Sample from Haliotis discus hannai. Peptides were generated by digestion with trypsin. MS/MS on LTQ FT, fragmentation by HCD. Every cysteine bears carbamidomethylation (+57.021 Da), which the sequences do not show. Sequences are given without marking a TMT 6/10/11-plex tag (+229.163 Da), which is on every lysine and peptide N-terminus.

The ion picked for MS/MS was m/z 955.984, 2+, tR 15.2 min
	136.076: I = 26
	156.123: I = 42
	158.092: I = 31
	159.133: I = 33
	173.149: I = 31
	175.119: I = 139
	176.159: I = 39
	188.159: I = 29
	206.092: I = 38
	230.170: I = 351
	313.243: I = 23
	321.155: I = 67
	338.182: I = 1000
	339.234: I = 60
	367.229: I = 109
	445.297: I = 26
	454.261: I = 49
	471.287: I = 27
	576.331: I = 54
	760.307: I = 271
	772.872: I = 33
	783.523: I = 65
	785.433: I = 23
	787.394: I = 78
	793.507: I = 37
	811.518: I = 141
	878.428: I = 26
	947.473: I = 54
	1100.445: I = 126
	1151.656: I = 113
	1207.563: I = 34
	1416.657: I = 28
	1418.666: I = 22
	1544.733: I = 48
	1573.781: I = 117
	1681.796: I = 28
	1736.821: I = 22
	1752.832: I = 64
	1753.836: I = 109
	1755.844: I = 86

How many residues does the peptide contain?
Residues: 11.

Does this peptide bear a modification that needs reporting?
Negative.

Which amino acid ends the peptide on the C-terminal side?
Arginine, written R.

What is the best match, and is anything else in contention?
HSKPQDCFDYR, probability 99%

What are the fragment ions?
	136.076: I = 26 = Y immonium
	156.123: I = 42 = n/a
	158.092: I = 31 = y1-17
	159.133: I = 33 = n/a
	173.149: I = 31 = n/a
	175.119: I = 139 = y1
	176.159: I = 39 = n/a
	188.159: I = 29 = n/a
	206.092: I = 38 = n/a
	230.170: I = 351 = whole tag
	313.243: I = 23 = n/a
	321.155: I = 67 = y2-17
	338.182: I = 1000 = y2
	339.234: I = 60 = a1
	367.229: I = 109 = b1
	445.297: I = 26 = internal SK
	454.261: I = 49 = b2
	471.287: I = 27 = n/a
	576.331: I = 54 = b6(2+)
	760.307: I = 271 = y5
	772.872: I = 33 = y10(2+)
	783.523: I = 65 = a3
	785.433: I = 23 = n/a
	787.394: I = 78 = b9(2+)
	793.507: I = 37 = b3-18
	811.518: I = 141 = b3
	878.428: I = 26 = n/a
	947.473: I = 54 = p-17(2+)
	1100.445: I = 126 = y8
	1151.656: I = 113 = b6
	1207.563: I = 34 = n/a
	1416.657: I = 28 = n/a
	1418.666: I = 22 = n/a
	1544.733: I = 48 = y10
	1573.781: I = 117 = b9
	1681.796: I = 28 = n/a
	1736.821: I = 22 = n/a
	1752.832: I = 64 = n/a
	1753.836: I = 109 = n/a
	1755.844: I = 86 = n/a

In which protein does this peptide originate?
Hemocyanin type 1 (A0A7R6RYX0), residues 1524 to 1534.

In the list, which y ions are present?
y1, y2, y5, y8 and y10.

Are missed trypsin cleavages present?
No missed sites.

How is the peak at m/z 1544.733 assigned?
For m/z 1544.733, the assignment is y10: the last 10 residues (SKPQDCFDYR), charge 1+.